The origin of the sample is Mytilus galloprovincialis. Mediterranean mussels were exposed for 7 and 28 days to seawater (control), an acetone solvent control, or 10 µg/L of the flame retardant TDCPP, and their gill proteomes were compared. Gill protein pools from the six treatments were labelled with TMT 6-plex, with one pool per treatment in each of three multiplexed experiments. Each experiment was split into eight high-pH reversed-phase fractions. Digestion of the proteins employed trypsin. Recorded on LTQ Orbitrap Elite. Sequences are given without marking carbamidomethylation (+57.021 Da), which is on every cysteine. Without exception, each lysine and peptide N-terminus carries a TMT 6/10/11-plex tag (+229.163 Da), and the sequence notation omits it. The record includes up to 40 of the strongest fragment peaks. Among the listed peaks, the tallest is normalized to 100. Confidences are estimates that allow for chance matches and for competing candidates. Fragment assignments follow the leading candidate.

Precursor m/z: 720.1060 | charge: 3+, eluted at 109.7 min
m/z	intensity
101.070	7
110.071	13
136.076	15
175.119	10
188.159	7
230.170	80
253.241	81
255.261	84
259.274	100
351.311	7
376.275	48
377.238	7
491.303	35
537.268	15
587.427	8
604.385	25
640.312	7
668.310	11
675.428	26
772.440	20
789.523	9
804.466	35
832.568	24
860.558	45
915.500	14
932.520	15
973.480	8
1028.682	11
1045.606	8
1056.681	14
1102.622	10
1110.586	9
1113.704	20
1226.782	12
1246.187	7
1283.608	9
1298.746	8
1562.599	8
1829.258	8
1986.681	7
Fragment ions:
- 101.07: immonium Q
- 230.17: tag ion
- 376.28: y1
- 491.30: y2
- 587.43: b1
- 604.39: y3
- 675.43: y4
- 789.52: b3
- 804.47: y5
- 832.57: a4
- 860.56: b4
- 915.50: y6-NH3
- 932.52: y6
- 1028.68: a6
- 1045.61: y7
- 1056.68: b6
- 1102.62: y8
- 1113.70: b7
- 1226.78: b8
- 1298.75: y10
Top hit: KTTAPVGLQEAIDK (0.99)
Chemical formula: C88[13C]12H171N20[15N]3O28; Error: -0.7 ppm; Bonds covered: 11 of 13; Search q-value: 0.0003; Neutral mass: 2157.296 Da; Order not fixed by the main ion series: P5-V6